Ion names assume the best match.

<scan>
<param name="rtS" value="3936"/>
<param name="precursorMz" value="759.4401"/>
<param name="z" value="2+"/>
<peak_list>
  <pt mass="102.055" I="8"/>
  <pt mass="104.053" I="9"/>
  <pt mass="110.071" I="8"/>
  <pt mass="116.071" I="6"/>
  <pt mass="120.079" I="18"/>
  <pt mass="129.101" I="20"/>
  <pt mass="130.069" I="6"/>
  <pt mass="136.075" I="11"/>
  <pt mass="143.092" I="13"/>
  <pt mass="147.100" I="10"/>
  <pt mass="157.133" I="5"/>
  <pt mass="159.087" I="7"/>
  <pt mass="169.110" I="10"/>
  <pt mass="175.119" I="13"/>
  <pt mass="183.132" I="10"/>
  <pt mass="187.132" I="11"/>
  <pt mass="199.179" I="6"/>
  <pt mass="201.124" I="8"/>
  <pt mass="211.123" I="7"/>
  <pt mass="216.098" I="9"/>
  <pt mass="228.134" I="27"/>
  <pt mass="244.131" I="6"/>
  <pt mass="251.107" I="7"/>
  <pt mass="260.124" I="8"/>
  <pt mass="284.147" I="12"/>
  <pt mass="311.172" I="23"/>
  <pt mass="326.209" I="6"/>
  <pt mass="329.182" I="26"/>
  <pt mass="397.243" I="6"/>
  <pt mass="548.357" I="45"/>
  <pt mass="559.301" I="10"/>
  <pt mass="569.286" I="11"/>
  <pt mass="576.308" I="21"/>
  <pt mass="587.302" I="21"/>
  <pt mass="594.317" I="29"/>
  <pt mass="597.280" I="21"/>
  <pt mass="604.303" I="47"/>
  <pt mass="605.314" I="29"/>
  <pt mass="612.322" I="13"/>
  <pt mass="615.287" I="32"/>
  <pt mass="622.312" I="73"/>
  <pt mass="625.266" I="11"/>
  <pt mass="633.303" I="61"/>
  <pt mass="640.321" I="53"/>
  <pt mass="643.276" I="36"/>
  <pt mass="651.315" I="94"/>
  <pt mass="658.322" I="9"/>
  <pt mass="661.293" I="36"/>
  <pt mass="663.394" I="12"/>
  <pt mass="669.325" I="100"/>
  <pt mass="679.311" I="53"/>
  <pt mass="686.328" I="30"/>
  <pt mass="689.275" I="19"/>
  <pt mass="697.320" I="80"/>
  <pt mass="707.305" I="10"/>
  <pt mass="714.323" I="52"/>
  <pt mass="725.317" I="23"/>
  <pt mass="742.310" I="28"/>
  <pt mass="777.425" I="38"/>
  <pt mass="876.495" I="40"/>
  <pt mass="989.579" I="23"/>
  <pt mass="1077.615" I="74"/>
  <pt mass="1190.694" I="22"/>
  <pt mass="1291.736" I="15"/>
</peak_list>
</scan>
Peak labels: 175.119 (y1 +R); 548.357 (y4 +FII); 777.425 (y6 +ND); 876.495 (y7 +V); 989.579 (y8 +L); 228.134 (b2 +IN); 329.182 (b3 +T); 311.172 (b3-H2O); 120.079 (imm F)
Assignment: INTLSLVNDFIIR (0.99)
PTMs: none
Elemental formula: C69H116N18O20
Calculated monoisotopic mass: 1516.8613 Da
Bonds covered: 7 of 12
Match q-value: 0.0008
Precursor neutral mass: 1516.866 Da
Order taken from the database: I1-N2, L4-S5, N8-D9, F10-I12

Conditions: Peptides were produced with trypsin as the protease.